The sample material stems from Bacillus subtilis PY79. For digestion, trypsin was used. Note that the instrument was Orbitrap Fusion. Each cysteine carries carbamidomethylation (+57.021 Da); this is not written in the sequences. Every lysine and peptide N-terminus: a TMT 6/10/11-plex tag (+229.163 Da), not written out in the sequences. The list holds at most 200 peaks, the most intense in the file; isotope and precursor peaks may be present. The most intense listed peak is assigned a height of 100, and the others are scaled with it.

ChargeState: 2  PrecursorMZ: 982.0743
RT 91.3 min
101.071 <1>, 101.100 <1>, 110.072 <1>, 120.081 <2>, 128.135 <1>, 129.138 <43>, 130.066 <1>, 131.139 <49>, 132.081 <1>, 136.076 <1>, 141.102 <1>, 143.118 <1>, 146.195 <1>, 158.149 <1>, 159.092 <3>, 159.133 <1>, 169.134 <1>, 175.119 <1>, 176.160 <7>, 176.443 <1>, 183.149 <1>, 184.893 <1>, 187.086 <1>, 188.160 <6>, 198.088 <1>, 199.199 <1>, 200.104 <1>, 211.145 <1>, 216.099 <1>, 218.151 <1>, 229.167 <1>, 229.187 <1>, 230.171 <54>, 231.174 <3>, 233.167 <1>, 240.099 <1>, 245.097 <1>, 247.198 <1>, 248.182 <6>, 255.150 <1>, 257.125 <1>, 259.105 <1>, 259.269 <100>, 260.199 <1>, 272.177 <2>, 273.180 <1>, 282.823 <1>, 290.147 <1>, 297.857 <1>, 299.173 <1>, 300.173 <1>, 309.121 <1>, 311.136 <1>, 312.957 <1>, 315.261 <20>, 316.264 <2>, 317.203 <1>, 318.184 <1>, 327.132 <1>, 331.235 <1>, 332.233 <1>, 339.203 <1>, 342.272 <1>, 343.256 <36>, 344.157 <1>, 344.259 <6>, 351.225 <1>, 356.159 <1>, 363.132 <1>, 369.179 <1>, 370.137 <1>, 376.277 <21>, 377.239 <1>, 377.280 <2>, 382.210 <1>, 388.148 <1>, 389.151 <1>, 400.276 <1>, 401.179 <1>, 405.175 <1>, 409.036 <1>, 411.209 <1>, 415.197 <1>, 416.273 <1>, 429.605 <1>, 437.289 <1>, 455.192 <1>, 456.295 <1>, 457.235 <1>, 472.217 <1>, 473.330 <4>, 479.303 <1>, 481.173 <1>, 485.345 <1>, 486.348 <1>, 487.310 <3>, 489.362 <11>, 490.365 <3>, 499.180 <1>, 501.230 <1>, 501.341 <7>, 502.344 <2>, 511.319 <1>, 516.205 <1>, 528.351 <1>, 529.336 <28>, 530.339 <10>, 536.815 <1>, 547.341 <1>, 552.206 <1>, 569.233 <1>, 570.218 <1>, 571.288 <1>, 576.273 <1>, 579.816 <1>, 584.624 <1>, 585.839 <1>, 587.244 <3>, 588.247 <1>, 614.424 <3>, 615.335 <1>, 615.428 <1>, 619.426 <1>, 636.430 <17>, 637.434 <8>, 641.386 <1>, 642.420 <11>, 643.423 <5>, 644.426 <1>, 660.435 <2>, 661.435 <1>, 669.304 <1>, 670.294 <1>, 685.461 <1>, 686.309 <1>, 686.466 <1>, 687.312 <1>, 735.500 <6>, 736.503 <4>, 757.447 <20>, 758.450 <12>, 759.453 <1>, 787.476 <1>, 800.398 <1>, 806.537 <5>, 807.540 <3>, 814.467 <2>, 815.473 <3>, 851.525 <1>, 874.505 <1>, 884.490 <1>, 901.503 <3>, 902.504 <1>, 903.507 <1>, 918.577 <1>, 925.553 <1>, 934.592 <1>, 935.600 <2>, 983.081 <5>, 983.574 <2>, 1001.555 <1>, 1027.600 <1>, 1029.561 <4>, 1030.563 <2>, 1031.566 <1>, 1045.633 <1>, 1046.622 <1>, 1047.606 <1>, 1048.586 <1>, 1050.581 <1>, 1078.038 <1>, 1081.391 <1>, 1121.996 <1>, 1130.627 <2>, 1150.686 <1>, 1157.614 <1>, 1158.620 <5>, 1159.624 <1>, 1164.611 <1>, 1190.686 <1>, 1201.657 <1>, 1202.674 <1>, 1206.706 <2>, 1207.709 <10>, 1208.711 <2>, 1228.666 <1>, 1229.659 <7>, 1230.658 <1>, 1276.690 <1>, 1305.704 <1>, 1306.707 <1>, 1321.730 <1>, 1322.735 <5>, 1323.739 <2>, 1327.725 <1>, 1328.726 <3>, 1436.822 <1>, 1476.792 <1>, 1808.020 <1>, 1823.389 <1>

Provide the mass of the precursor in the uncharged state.
The calculation (m/z − 1.00728) × 2 returns 1962.134 Da.

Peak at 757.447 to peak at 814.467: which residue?
It works out to 57.020, which fits glycine (G) (residue mass 57.021).

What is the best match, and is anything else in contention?
LWIDGSQQAVFLK (confidence 0.99)

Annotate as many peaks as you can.
376.28: y1
489.36: y2
636.43: y3
735.50: y4
806.54: y5
934.59: y6
1206.71: y9
1321.73: y10
343.26: b1
529.34: b2
642.42: b3
757.45: b4
814.47: b5
901.50: b6
1029.56: b7
1157.61: b8
1228.67: b9
1327.73: b10
1045.63: y7-NH3
315.26: a1
501.34: a2
614.42: a3
198.09: int SQ-H2O
200.10: int QA
216.10: int SQ
257.13: int QQ
272.18: int WI-CO
299.17: int QAV
300.17: int WI
318.18: int AVF
344.16: int SQQ
388.15: int DGSQ
401.18: int GSQQ
415.20: int WID
472.22: int WIDG
101.07: immonium Q
120.08: immonium F
159.09: immonium W
230.17: whole tag
128.14: tag reporter
129.14: tag reporter
131.14: tag reporter
231.17: whole tag M+1
273.18: int WI-CO M+1
316.26: a1 M+1
344.26: b1 M+1
377.28: y1 M+1
389.15: int DGSQ M+1
490.37: y2 M+1
502.34: a2 M+1
530.34: b2 M+1
615.43: a3 M+1
637.43: y3 M+1
643.42: b3 M+1
644.43: b3 M+2
736.50: y4 M+1
758.45: b4 M+1
759.45: b4 M+2
807.54: y5 M+1
902.50: b6 M+1
903.51: b6 M+2
1030.56: b7 M+1
1031.57: b7 M+2

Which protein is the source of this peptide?
Uncharacterized protein YhfM (yhfM, O07611), residues 94 to 106.